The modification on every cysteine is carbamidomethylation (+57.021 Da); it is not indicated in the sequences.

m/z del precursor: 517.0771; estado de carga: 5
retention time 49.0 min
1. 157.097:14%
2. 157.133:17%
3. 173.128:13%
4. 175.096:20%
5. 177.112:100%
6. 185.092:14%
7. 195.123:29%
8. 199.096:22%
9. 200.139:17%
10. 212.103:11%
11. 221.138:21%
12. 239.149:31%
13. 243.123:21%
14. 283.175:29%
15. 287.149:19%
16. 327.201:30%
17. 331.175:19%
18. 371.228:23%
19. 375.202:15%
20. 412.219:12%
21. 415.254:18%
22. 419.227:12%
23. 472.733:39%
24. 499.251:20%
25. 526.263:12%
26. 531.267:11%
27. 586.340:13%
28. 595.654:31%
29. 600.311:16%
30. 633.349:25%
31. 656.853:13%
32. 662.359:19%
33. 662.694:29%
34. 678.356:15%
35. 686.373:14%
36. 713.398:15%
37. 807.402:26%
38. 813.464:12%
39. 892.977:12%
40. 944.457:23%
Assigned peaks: 678.356 -> y5, 807.402 -> y6 +E, 944.457 -> y7 +H, 472.733 -> y7(2+), 600.311 -> y10(2+) +AAI, 656.853 -> y11(2+) +L, 713.398 -> y12(2+) +L, 892.977 -> y15(2+) +CAK, 595.654 -> y15(3+), 633.349 -> y16(3+) +L, 662.359 -> y17(3+) +S, 185.092 -> b2 +SP, 412.219 -> b4 +NL, 526.263 -> b5 +N, 157.097 -> a2, 662.694 -> y17(3+)+i
Plausible peptides:
* SPNLNASLCAKLLAAIHEYRPDK (confidence 99%)
Modified residues: only the fixed ones; Calculated mass: 2580.3482 Da; Mass error: +0.3 ppm; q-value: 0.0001; Precursor neutral mass: 2580.349 Da

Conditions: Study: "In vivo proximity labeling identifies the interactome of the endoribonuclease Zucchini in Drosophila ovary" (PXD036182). The sample was taken from Drosophila melanogaster. Conditions of this sample: material: ovary; genotype: transgenic Zucchini-TurboID; treatment: bait: Zucchini-TurboID; extract: streptavidin-enriched biotinylated peptides. The sample was digested using trypsin. Instrument = Orbitrap Eclipse; fragmentation = HCD.